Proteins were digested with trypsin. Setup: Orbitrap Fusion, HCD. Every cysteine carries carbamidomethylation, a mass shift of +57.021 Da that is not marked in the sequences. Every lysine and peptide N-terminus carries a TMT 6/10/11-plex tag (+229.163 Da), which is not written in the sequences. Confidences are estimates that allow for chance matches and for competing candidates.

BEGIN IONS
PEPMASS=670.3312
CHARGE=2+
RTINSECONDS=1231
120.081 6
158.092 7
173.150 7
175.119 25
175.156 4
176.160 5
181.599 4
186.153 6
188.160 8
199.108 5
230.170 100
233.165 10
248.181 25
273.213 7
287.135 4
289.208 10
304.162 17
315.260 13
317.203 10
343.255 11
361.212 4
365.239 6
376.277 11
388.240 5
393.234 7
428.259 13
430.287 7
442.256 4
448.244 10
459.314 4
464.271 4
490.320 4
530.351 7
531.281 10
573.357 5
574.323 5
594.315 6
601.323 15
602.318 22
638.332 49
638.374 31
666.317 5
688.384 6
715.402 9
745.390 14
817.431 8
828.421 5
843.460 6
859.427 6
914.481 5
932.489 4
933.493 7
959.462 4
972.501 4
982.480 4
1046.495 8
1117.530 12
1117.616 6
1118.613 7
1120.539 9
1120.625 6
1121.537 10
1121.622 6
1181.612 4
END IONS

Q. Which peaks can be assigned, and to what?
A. cleaved tag 230.170; precursor-CH4SO++ 638.332; y1 175.119; b4-CH4SO 602.318; y2 304.162; y6 745.390; b3-CH4SO 531.281; b2 448.244; b1 317.203; a1 289.208; b5-CH4SO 715.402; y1-NH3 158.092; b6-CH4SO 843.460; y7-CH4SO 828.421; b4 666.317; y8-CH4SO 959.462; b7-CH4SO 972.501; y2-NH3 287.135

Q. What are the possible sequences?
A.
  SMM[+15.9949]ALQEER	highly likely

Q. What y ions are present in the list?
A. y1, y2 and y6.

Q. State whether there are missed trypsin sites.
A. Count: 0.

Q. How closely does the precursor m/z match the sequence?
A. m/z (calc) = 670.3310; error = +0.3 ppm.

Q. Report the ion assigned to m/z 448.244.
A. m/z 448.244 represents b2, namely the first 2 residues (SM), charge 1+.